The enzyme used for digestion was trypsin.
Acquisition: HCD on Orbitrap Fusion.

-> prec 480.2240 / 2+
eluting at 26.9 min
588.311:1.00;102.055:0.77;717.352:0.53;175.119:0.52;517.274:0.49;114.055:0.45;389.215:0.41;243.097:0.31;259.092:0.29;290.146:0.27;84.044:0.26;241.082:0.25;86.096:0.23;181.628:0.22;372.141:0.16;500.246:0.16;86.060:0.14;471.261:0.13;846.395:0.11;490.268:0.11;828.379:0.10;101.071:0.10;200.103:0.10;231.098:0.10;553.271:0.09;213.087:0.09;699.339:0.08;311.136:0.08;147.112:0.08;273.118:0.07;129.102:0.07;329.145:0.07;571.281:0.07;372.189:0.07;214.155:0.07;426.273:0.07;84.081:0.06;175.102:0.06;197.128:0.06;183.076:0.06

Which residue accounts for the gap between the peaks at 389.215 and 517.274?
Difference 128.059, in line with glutamine (Q) (residue mass 128.059).

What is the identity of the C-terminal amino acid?
R (arginine).

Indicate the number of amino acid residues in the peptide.
8 residues in total.

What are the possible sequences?
[Acetyl]-AEEAQVDR (prob. 0.99)

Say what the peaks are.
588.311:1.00 [y5];102.055:0.77 [immonium E];717.352:0.53 [y6];175.119:0.52 [y1];517.274:0.49 [y4];114.055:0.45 [b1];389.215:0.41 [y3];243.097:0.31 [b2];259.092:0.29 [int. EE];290.146:0.27 [y2];84.044:0.26 [immonium E-H2O];241.082:0.25 [int. EE-H2O];86.096:0.23 [none];181.628:0.22 [none];372.141:0.16 [b3];500.246:0.16 [y4-NH3];86.060:0.14 [a1];471.261:0.13 [none];846.395:0.11 [y7];490.268:0.11 [none];828.379:0.10 [y7-H2O];101.071:0.10 [immonium Q];200.103:0.10 [int. AQ];231.098:0.10 [int. EE-CO];553.271:0.09 [none];213.087:0.09 [none];699.339:0.08 [y6-H2O];311.136:0.08 [int. EAQ-H2O];147.112:0.08 [none];273.118:0.07 [y2-NH3];129.102:0.07 [none];329.145:0.07 [int. EAQ];571.281:0.07 [y5-NH3];372.189:0.07 [y3-NH3];214.155:0.07 [none];426.273:0.07 [none];84.081:0.06 [none];175.102:0.06 [none];197.128:0.06 [none];183.076:0.06 [none]